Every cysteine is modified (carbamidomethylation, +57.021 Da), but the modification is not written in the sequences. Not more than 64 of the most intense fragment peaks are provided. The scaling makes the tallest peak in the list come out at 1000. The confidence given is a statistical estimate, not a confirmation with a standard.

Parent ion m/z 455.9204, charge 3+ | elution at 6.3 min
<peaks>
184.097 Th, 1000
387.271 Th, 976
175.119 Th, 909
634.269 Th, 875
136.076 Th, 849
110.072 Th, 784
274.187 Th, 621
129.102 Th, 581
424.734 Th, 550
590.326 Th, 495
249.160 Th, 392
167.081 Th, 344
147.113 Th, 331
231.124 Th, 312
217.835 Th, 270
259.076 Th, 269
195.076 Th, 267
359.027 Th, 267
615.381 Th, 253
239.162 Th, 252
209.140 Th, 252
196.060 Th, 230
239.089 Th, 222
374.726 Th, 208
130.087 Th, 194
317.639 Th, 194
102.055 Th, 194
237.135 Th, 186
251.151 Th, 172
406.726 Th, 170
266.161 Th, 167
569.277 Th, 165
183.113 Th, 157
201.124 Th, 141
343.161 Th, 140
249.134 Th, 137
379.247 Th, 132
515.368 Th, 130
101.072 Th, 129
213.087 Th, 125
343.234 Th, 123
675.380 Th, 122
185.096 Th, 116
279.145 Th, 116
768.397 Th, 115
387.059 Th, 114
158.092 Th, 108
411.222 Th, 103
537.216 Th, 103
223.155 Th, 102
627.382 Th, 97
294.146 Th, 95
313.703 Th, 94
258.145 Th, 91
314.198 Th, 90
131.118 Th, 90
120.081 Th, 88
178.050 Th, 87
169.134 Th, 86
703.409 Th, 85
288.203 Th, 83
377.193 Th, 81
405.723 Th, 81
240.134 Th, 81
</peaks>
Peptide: KHIQDEK(+100.02)LVR
Conf.: 99%
Chemical formula: C59H100N18O19
Calculated monoisotopic mass: 1364.7412 Da
Error: -1.3 ppm
Share of listed intensity explained: 27%
Order taken from the database: K1-H2, Q4-E6
Peak identities: Imm-Q at 101.072, Imm-E at 102.055, Imm-H at 110.072, y1-NH3 at 158.092, y1 at 175.119, b2-NH3 at 249.134, b2 at 266.161, y2 at 274.187, b3 at 379.247, y3 at 387.271, y4 at 615.381

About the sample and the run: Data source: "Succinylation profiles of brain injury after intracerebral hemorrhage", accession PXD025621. Sampled organism(s): Mus musculus. Recorded for this sample: strain: C57BL/6; material: brain tissue; treatment: sham (saline injection); time: 3 days after surgery; extract: succinyllysine-enriched peptides. Peptides were produced with trypsin as the protease. How were the spectra acquired? On Q Exactive HF, using HCD.